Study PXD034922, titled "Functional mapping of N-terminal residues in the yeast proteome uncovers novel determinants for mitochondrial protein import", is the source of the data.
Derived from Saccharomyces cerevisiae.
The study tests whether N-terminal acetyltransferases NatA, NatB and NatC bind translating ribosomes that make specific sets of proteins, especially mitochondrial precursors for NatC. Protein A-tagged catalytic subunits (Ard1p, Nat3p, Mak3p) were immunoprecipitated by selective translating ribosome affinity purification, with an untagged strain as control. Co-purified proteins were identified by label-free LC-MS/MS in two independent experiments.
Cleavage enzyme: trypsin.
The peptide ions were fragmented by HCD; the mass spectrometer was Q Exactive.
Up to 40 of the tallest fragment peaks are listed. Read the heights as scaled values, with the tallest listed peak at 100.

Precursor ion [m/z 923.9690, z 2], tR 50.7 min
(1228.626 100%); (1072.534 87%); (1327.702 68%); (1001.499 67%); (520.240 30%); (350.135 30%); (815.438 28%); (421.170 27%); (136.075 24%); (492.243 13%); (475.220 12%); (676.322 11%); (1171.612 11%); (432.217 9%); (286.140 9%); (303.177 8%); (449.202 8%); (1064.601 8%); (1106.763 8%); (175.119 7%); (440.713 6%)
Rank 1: YADAVVGVAGEGLNVEQR, 99%
Theoretical neutral mass: 1845.9221 Da; Error: +0.7 ppm; Matched intensity: 93%; Backbone bonds with an ion: 11 of 17; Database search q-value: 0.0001; From protein: Pleiotropic ABC efflux transporter of multiple drugs (PDR5, P33302); Taxon: Saccharomyces cerevisiae; Precursor neutral mass: 1845.923 Da; Residues the ladder does not order: Y1-D3, G10-E11, G12-V15
Annotated peaks:
  1228.626 y12
  1072.534 y10
  1327.702 y13
  1001.499 y9
  520.240 b5
  350.135 b3
  815.438 y7
  421.170 b4
  136.075 imm. Y
  492.243 y9-H2O^2
  676.322 b7
  1171.612 y11
  432.217 y3
  286.140 int. DAV
  303.177 y2
  175.119 y1